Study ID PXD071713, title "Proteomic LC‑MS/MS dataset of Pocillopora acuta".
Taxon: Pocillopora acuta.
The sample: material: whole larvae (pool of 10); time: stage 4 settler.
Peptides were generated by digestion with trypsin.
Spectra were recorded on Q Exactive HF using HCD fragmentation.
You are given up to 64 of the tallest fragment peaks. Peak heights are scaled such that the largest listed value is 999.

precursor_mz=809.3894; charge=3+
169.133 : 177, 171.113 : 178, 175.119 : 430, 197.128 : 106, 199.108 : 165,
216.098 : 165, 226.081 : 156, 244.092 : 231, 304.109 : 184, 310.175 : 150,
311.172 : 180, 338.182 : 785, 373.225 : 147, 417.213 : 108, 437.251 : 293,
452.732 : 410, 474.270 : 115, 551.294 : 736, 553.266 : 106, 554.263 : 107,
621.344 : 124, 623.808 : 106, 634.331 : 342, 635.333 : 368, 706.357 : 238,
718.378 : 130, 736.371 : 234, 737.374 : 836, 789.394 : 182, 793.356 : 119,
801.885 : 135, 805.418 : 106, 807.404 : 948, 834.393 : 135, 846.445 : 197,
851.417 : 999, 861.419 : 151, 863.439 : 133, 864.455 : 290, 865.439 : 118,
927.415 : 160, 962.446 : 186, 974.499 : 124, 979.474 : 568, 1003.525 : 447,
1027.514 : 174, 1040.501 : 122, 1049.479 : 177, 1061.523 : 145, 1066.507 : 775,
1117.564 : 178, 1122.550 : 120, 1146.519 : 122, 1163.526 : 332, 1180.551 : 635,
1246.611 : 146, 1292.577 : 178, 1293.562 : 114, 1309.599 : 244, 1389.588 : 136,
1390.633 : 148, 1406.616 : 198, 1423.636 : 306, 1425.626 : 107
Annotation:
internal PV-CO	169.133
a2	171.113
y1	175.119
internal PV	197.128
b2	199.108
internal SQ	216.098
internal NE-H2O	226.081
internal NE	244.092
b5^2	311.172
y2	338.182
internal PFK	373.225
y3	437.251
b8^2	452.732
b4	474.270
y4	551.294
b5	621.344
b11^2	623.808
internal PFKFDA	706.357
b6	736.371
y5	737.374
b7-H2O	789.394
b7	807.404
y6-NH3	834.393
y6	851.417
y7-NH3	962.446
y7	979.474
b9	1003.525
y8-NH3	1049.479
y8	1066.507
b10	1117.564
y9-NH3	1163.526
y9	1180.551
b11	1246.611
y10-NH3	1292.577
y10	1309.599
y11-NH3	1406.616
y11	1423.636
Best candidate: TPFKFDAPVNENSQNWNVYR (firm)
Theoretical neutral mass: 2425.1451 Da; Precursor mass error: +0.5 ppm; Share of listed intensity explained: 75%; Bond coverage: 17 of 19; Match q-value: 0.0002; From protein: Fibrinogen C-terminal domain-containing protein (pdam_00023543, A0A3M6TLC3); Precursor neutral mass: 2425.146 Da